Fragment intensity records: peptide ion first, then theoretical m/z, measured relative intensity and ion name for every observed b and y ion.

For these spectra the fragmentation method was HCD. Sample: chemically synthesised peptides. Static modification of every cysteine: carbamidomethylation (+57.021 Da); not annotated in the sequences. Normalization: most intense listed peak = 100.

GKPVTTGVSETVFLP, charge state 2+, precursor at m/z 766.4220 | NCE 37
116.071	100	y1
186.124	29	b2
229.155	29	y2
382.245	5	b4
483.293	4	b5
529.280	4	b11++
584.340	3	b6
641.362	3	b7
740.430	14	b8
827.462	5	b9
956.505	9	b10
1057.552	20	b11
1156.621	17	b12
1303.689	9	b13

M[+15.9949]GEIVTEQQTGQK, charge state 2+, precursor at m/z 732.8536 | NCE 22
147.113	15	y1
205.064	36	b2
275.171	3	y2
332.193	13	y3
334.107	68	b3
433.241	15	y4
447.191	58	b4
509.762	1	y9++
546.259	46	b5
561.299	10	y5
566.304	2	y10++
647.307	9	b6
689.358	20	y6
776.349	8	b7
818.400	23	y7
904.408	4	b8
919.448	100	y8
1018.516	69	y9
1032.467	5	b9
1131.600	38	y10
1133.514	4	b10
1260.643	4	y11
1317.664	2	y12
1318.594	5	b12

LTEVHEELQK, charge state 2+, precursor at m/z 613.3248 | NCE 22
147.113	35	y1
215.139	35	b2
275.171	15	y2
344.182	38	b3
388.255	19	y3
392.203	11	y6++
441.738	23	y7++
443.250	27	b4
476.243	1	b8++
506.259	87	y8++
517.298	16	y4
540.272	9	b9++
556.783	100	y9++
580.309	28	b5
646.341	40	y5
709.352	12	b6
783.400	87	y6
838.394	19	b7
882.468	34	y7
951.478	19	b8
1011.511	36	y8
1079.537	28	b9
1112.558	5	y9

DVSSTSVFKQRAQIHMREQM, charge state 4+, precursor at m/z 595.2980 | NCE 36
150.058	48	y1
215.103	55	b2
278.117	3	y2
302.135	6	b3
416.184	9	y6++
472.726	3	y7++
519.270	3	y12+++
562.297	8	b15+++
568.292	16	y13+++
601.315	13	y14+++
630.326	29	y15+++
650.324	9	y10++
658.011	11	b17+++
664.008	31	y16+++
693.019	27	y17+++
694.301	10	y5
714.353	28	y11++
722.030	100	y18+++
778.401	50	y12++
831.360	11	y6
851.935	94	y13++
901.469	27	y14++
944.444	4	y7
944.985	42	y15++
986.513	3	b17++
995.509	22	y16++

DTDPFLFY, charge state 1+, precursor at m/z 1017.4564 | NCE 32
182.081	3	y1
217.082	7	b2
329.150	17	y2
332.109	37	b3
429.162	100	b4
442.234	5	y3
576.230	63	b5
589.302	1	y4
686.355	17	y5
689.314	71	b6
836.383	22	b7

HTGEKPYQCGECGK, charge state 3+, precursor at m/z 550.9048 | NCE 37
147.113	30	y1
204.134	23	y2
239.114	73	b2
364.165	71	y3
425.178	27	b4
493.208	28	y4
550.229	55	y5
551.243	37	b9++
553.273	25	b5
710.260	73	y6
838.318	28	y7
1001.382	24	y8
1098.434	100	y9

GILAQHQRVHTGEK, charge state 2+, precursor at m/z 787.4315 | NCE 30
147.113	10	y1
171.113	21	b2
284.197	47	b3
333.177	33	y3
355.234	21	b4
434.225	68	y4
483.293	5	b5
502.293	4	b9++
546.289	14	y9++
570.823	30	b10++
571.283	34	y5
610.318	17	y10++
620.352	21	b6
621.347	27	b11++
645.837	41	y11++
649.857	17	b12++
670.352	16	y6
702.379	65	y12++
714.379	100	b13++
748.410	18	b7
758.921	6	y13++
826.453	30	y7
904.511	24	b8
954.512	32	y8
1003.580	35	b9
1091.570	58	y9
1140.638	52	b10
1219.629	31	y10
1241.686	8	b11
1290.666	25	y11
1403.750	5	y12

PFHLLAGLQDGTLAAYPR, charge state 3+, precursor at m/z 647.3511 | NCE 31
175.119	7	y1
245.128	2	b2
272.172	20	y2
345.700	2	y6++
368.711	4	b7++
382.187	9	b3
425.253	4	b8++
435.235	20	y3
489.282	6	b9++
495.271	15	b4
506.272	58	y4
546.795	12	b10++
575.306	5	b11++
577.309	100	y5
602.820	7	y11++
608.355	16	b5
625.830	7	b12++
679.393	19	b6
682.372	2	b13++
690.393	44	y6
736.414	39	b7
791.441	14	y7
848.462	25	y8
849.498	31	b8
963.489	31	y9
977.557	7	b9
1091.548	5	y10
1092.584	6	b10
1149.605	4	b11
1250.653	6	b12

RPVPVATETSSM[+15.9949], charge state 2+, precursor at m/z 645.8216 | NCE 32
166.053	100	y1
253.085	95	y2
254.161	9	b2
310.698	1	b6++
340.117	24	y3
353.230	33	b3
361.221	3	b7++
425.743	3	b8++
441.165	12	y4
450.282	1	b4
476.267	6	b9++
549.351	21	b5
570.208	2	y5
620.388	32	b6
671.255	3	y6
721.436	22	b7
742.292	2	y7
850.478	62	b8
938.414	5	y9
951.526	47	b9
1038.558	53	b10
1125.590	38	b11

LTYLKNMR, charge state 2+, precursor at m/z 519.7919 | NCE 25
175.119	10	y1
215.139	26	b2
378.202	9	b3
412.726	100	y6++
420.202	23	y3
463.250	67	y7++
491.286	9	b4
548.297	50	y4
661.381	46	y5
824.445	66	y6
925.492	13	y7